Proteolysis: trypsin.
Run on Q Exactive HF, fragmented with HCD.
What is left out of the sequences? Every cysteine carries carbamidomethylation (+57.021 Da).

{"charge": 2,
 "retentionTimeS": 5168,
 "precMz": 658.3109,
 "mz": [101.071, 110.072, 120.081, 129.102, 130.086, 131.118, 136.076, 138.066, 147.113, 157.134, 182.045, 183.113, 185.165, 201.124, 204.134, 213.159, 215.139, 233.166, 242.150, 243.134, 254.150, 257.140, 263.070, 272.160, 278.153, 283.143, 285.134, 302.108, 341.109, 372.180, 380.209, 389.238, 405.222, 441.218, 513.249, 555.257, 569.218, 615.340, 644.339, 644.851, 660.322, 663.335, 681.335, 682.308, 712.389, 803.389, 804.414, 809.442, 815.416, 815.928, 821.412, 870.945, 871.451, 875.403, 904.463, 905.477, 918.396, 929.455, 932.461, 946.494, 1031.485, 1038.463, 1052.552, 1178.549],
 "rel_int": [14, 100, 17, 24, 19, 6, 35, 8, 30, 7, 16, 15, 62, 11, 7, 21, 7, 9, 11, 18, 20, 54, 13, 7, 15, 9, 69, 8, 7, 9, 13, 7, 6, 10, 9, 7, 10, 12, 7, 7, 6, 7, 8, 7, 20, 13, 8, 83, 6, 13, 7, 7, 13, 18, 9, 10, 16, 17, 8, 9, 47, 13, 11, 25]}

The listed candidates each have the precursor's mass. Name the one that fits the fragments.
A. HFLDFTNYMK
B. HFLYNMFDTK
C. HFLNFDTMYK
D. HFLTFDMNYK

Answer: A

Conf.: almost certain
Annotation:
m/z 110.072: immonium H
m/z 285.134: b2
m/z 257.140: a2
m/z 1031.485: y8
m/z 136.076: immonium Y
m/z 147.113: y1
m/z 1178.549: y9
m/z 129.102: y1-18
m/z 130.086: y1-17
m/z 875.403: b7
m/z 120.081: immonium F
m/z 918.396: y7
m/z 278.153: y2
m/z 803.389: y6
m/z 1038.463: b8
m/z 380.209: b3-18
m/z 441.218: y3
m/z 513.249: b4
m/z 372.180: b6-18^2
m/z 555.257: y4
m/z 660.322: b5
Another precursor seems to contribute: VLQNDIDLLHPPPELEK (3+), giving b2 213.159, y3 389.238, y6 712.389, y7 809.442, y8 946.494